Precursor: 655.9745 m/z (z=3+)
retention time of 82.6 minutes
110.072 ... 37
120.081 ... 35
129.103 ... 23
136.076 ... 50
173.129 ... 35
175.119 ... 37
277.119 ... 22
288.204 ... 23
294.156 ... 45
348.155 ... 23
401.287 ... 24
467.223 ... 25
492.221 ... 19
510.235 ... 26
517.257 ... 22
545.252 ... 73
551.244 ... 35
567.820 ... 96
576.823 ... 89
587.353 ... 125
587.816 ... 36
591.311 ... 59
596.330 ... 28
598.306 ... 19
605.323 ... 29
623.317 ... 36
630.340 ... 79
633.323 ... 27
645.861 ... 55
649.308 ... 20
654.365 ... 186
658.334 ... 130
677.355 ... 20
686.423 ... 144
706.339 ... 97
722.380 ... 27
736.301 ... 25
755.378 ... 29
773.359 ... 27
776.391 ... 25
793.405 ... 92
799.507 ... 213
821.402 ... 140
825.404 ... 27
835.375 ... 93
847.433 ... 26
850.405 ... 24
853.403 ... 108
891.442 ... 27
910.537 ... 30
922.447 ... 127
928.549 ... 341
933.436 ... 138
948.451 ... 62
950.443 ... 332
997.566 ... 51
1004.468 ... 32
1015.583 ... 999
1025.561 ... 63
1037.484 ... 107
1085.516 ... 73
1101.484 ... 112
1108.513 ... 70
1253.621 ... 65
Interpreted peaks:
120.081 F immonium
129.103 y1-H2O
136.076 Y immonium
517.257 a4
545.252 b4
591.311 y5
630.340 a5
658.334 b5
706.339 y6
793.405 a6
821.402 b6
853.403 y7
922.447 a7
950.443 b7
Possible peptides: {"VREC(cam)LYEYFDSNDKK": "near certain"}
Elemental formula: C86H128N22O29S; Monoisotopic mass: 1964.8938 Da; Mass error: +4.0 ppm; Explained intensity: 26%; Backbone bonds with an ion: 7 of 14; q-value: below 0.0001; From protein: MA3 domain protein (BN1205_033930, B6KN78); Residues: 400-414; Order not shown by the fragments: V1-C4, S11-K15

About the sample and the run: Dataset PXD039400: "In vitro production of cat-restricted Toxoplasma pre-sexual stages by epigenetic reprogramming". Organisms in this study: Homo sapiens and Toxoplasma gondii RH. Experimental condition: strain: RH AP2XII-1 mAID / AP2XI-2 mAID; material: infected human foreskin fibroblast cells; genotype: AP2XII-1 and AP2XI-2 conditional double knockdown (auxin-inducible degron); treatment: indole-3-acetic acid (AP2 depletion); time: 48 h; medium: DMEM with 10% fetal bovine serum. Peptides were produced with trypsin as the protease. Data were collected on Q Exactive HF.